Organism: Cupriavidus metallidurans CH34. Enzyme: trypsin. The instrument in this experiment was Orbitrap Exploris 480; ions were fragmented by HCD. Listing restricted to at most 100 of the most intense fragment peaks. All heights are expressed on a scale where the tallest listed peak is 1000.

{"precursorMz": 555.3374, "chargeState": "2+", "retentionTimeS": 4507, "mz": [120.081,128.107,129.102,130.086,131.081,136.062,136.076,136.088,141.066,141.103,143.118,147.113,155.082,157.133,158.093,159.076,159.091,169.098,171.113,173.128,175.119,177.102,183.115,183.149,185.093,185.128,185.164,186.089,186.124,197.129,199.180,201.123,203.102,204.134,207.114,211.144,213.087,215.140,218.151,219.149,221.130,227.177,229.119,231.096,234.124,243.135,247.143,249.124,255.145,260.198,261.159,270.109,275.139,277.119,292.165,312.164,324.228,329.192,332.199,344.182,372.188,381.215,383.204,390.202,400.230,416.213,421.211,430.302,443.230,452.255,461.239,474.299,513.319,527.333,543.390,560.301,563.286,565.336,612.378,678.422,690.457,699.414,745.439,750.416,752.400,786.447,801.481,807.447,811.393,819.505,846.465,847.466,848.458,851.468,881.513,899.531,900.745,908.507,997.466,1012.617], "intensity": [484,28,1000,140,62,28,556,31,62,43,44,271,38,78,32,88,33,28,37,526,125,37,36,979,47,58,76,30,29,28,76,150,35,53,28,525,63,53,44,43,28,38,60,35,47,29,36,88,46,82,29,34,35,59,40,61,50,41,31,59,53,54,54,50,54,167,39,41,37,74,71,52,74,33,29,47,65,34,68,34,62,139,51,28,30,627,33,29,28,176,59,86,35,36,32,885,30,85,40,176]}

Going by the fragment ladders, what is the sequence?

Precursor m/z = 555.3374, charge = 2+, neutral mass = 1108.660 Da.

Stepping through the y ions from the C-terminus, beginning from water plus a proton (19.018):
y1 175.119: +156.101 = R
y3 329.192: +154.073 = maybe G + P; order not shown
y4 400.230: +71.038 = A
y5 513.319: +113.089 = L/I
y6 612.378: +99.059 = V
y7 699.414: +87.036 = S
y8 786.447: +87.033 = S
y9 899.531: +113.084 = L/I
y10 1012.617: +113.086 = L/I
Final y -> MH+: 97.05 = P

The b-ion series, read from the N-terminus, with a start of 1.007 (one proton):
b2 211.144: +210.137 = maybe L/I + P; order not shown
b3 324.228: +113.084 = L/I

The steps fix PLLSSVLA(154.073 Da)R, where a mass stands for residues that they leave open. Read L as L or I.

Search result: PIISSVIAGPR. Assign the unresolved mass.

Gap 154.073 -> GP (154.074)
Calculated mass 1108.660 Da; observed 1108.660 Da.

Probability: 99%
Explained peaks: 158.093 [y1-NH3] | 175.119 [y1] | 183.149 [a2] | 211.144 [b2] | 255.145 [y2-NH3] | 312.164 [y3-NH3] | 324.228 [b3] | 329.192 [y3] | 383.204 [y4-NH3] | 400.230 [y4] | 513.319 [y5] | 612.378 [y6] | 699.414 [y7] | 786.447 [y8] | 881.513 [y9-H2O] | 899.531 [y9] | 1012.617 [y10]